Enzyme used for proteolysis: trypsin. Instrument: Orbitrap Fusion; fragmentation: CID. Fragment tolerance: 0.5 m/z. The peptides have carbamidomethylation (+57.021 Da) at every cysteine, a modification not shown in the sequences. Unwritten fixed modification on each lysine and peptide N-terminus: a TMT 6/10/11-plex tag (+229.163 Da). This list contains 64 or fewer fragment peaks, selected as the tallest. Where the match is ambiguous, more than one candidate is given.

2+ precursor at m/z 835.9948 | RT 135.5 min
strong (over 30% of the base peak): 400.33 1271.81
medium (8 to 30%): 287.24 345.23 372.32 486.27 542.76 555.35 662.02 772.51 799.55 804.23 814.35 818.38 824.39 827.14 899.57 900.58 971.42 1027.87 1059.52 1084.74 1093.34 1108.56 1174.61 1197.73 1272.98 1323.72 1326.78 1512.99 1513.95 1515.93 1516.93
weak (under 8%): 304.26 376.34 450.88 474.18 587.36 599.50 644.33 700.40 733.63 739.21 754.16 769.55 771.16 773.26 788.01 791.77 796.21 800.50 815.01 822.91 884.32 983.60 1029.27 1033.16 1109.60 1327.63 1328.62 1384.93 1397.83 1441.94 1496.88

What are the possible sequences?
1. GLPFQQAIIEAVR: confident

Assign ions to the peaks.
y3 = 345.23, y4 = 474.18, y5 = 587.36, y6 = 700.40, y8 = 899.57, y10 = 1174.61, y11 = 1271.81, y12 = 1384.93, b1 = 287.24, b2 = 400.33, b4 = 644.33, b5 = 772.51, b6 = 900.58, b8 = 1084.74, b9 = 1197.73, b10 = 1326.78, b11 = 1397.83, b12 = 1496.88, a2 = 372.32, precursor-H2O(2+) = 827.14, y11 M+1 = 1272.98, b10 M+1 = 1327.63